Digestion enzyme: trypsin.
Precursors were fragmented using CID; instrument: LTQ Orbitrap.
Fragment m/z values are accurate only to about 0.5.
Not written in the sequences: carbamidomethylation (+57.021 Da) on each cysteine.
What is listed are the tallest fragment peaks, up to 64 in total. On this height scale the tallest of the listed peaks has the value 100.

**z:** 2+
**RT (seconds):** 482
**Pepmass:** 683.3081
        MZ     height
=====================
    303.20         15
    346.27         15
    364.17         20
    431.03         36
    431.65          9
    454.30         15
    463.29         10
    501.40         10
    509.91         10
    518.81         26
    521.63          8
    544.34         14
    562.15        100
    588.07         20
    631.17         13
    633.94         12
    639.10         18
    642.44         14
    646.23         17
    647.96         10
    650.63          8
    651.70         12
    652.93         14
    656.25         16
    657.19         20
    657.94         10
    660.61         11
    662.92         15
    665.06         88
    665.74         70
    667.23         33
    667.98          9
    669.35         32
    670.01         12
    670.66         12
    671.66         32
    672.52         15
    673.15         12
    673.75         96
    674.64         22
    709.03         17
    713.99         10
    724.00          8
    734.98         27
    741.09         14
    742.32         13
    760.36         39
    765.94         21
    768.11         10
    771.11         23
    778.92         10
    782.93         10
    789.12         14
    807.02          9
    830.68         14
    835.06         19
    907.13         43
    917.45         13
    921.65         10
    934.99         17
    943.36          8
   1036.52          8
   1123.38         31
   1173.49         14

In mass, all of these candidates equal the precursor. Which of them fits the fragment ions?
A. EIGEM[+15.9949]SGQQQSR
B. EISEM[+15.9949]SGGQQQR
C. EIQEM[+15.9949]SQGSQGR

EISEM[+15.9949]SGGQQQR (B).

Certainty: very high, 99%
Fragment ions:
- y2, 303.20
- y3, 431.03
- y6, 673.15
- y7, 760.36
- y8, 907.13
- y8++, 454.30
- y9, 1036.52
- y9++, 518.81
- y10, 1123.38
- y10++, 562.15
- b8, 807.02
- b5-H2O, 588.07
- b8-H2O, 789.12